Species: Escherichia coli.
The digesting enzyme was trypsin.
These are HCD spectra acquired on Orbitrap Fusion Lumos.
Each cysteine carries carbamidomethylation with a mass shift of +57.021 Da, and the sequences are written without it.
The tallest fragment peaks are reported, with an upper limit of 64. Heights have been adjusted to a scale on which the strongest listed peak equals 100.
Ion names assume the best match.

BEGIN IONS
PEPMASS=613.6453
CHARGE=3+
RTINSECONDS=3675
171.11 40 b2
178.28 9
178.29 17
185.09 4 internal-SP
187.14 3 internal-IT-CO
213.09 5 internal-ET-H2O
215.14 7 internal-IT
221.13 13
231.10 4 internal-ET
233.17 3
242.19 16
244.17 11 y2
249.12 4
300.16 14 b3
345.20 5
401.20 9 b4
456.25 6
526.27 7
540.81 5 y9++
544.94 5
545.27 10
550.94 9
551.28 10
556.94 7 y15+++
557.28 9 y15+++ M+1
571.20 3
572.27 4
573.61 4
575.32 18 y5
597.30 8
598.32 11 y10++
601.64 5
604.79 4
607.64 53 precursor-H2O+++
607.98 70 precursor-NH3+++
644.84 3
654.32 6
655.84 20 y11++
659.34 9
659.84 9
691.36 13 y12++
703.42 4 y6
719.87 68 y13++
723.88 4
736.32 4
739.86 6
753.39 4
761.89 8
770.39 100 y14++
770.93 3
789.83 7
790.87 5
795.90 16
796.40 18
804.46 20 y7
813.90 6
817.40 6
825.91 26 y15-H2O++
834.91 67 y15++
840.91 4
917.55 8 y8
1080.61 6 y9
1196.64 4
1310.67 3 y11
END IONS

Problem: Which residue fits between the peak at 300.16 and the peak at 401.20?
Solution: The interval measures 101.04 and matches threonine (T), residue mass 101.05.

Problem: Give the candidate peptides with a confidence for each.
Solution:
#1 GLETGADDYITKPFSPK (high, 99%)